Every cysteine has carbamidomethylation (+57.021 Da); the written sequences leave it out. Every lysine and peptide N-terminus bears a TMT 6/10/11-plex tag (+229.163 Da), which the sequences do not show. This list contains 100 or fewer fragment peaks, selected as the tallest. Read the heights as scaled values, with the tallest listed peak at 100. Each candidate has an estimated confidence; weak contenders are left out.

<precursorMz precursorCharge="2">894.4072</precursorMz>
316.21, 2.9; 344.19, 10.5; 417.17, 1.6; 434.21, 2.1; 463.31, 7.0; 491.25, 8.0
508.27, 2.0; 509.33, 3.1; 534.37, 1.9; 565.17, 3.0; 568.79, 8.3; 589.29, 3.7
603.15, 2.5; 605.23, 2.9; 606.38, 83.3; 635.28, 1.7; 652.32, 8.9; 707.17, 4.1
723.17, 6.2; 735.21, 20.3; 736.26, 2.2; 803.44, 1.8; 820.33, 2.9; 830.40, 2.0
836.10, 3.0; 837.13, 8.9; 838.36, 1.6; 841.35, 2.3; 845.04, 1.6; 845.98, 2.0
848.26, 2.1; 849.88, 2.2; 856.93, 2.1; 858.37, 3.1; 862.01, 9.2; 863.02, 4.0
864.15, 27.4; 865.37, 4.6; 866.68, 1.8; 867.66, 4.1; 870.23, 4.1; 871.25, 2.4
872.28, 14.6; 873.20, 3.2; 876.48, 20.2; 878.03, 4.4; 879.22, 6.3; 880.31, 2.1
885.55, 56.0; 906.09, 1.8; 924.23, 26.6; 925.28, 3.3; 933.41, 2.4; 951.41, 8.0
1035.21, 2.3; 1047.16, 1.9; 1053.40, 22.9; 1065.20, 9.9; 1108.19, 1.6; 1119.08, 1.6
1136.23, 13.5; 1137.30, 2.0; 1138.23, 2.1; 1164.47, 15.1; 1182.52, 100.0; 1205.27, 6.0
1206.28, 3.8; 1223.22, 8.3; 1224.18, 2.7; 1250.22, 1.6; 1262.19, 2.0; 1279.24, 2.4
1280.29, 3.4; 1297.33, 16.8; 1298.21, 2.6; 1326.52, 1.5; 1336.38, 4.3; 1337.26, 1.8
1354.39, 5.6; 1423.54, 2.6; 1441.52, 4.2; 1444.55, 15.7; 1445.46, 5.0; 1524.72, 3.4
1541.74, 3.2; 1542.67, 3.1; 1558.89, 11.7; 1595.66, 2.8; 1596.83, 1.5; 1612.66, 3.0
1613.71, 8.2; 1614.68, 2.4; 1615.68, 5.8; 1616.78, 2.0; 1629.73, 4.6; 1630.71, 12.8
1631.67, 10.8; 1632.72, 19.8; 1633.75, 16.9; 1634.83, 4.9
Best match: NFDEESNASMSTAR
Estimated probability: 0.99
Elemental formula: C69[13C]4H115N20[15N]O29S; Theoretical neutral mass: 1786.7995 Da; Intensity explained: 69%; Bond coverage: 12 of 13; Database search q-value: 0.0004; Source protein: Chromodomain-helicase-DNA-binding protein 7 (CHD7, Q9P2D1); Protein positions: 2267-2280; Observed mass: 1786.800 Da; Order taken from the database: T12-A13
Fragment annotation: 1182.52 -> y11, 606.38 -> b3, 885.55 -> precursor-H2O++, 864.15 -> b5, 924.23 -> y9, 1053.40 -> y10, 735.21 -> b4, 1297.33 -> y12, 1444.55 -> y13, 1164.47 -> y11-H2O, 1136.23 -> b8, 344.19 -> b1, 1065.20 -> b7, 652.32 -> y6, 837.13 -> y8, 1223.22 -> b9, 1613.71 -> b13, 951.41 -> b6, 491.25 -> b2, 723.17 -> y7, 1205.27 -> b9-H2O, 1354.39 -> b10, 1445.46 -> y13 isotope, 1336.38 -> b10-H2O, 1441.52 -> b11, 707.17 -> a4, 589.29 -> b3-NH3, 1280.29 -> y12-NH3, 925.28 -> y9 isotope, 836.10 -> a5, 565.17 -> y5, 316.21 -> a1, 820.33 -> y8-NH3, 1595.66 -> b13-H2O, 1224.18 -> b9 isotope, 1298.21 -> y12 isotope, 1423.54 -> b11-H2O, 1614.68 -> b13 isotope, 933.41 -> b6-H2O, 1279.24 -> y12-H2O, 1035.21 -> y10-H2O, 736.26 -> b4 isotope, 434.21 -> y4, 1137.30 -> b8 isotope, 1596.83 -> b13-H2O isotope

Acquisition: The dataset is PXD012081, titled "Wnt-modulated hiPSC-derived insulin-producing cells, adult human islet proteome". The sample comes from Homo sapiens. Conditions of this sample: run type: fraction series; material: hiPSC-derived pancreatic endocrine cells and adult pancreatic islets (mixed in TMT pool); extract: basic pH reversed-phase peptide fraction. Protease used: trypsin. Mass spectrometer: Orbitrap Fusion. Fragmentation method: CID. The fragment scans are low resolution (about ±0.5 m/z).